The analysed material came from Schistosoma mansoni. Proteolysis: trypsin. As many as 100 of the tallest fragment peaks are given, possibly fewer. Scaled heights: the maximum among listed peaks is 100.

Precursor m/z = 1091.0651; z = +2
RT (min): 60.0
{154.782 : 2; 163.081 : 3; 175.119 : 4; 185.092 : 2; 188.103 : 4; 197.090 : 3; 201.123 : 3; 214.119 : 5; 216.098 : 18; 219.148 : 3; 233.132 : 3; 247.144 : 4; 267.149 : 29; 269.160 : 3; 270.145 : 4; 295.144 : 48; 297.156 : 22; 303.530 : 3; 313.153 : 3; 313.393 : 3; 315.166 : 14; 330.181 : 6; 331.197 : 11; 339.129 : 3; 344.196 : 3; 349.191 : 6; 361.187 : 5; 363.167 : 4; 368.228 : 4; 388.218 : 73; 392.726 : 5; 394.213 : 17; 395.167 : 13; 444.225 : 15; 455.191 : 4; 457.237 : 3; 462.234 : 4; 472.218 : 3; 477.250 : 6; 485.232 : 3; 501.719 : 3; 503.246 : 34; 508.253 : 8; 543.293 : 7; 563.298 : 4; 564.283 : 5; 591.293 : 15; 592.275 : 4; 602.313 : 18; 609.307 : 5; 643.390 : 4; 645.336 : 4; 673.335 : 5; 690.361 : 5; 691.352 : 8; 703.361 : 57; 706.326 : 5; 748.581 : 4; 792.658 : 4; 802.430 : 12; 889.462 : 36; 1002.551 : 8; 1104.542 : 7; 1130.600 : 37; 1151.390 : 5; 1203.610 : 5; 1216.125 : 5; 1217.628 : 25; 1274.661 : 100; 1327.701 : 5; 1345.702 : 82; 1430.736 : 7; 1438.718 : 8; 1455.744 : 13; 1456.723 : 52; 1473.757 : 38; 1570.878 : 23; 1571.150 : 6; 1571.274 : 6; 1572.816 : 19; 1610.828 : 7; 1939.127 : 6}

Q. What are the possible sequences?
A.
1. FFVNTVQAGSGALSVTVDGPSK [99%]

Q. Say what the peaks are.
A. {"331.197": "y3 +PSK", "388.218": "y4 +G", "503.246": "y5 +D", "602.313": "y6 +V", "703.361": "y7 +T", "802.430": "y8 +V", "889.462": "y9 +S", "1002.551": "y10 +L", "1130.600": "y12 +GA", "1217.628": "y13 +S", "1274.661": "y14 +G", "1345.702": "y15 +A", "1473.757": "y16 +Q", "1572.816": "y17 +V", "295.144": "b2 +FF", "394.213": "b3 +V", "508.253": "b4 +N", "609.307": "b5 +T", "485.232": "y5-18", "1327.701": "y15-18", "1455.744": "y16-18", "1456.723": "y16-17", "591.293": "b5-18", "592.275": "b5-17", "690.361": "b6-18", "691.352": "b6-17", "267.149": "a2", "185.092": "int. PS", "188.103": "int. NT-28", "201.123": "int. TV", "214.119": "int. VN", "216.098": "int. NT", "219.148": "int. FV-28", "247.144": "int. FV", "297.156": "int. VNT-18", "315.166": "int. VNT", "361.187": "int. FVN", "462.234": "int. FVNT"}

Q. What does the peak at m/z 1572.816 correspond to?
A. m/z 1572.816 represents y17, namely the last 17 residues (VQAGSGALSVTVDGPSK), charge 1+.

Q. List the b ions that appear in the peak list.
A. b2, b3, b4 and b5.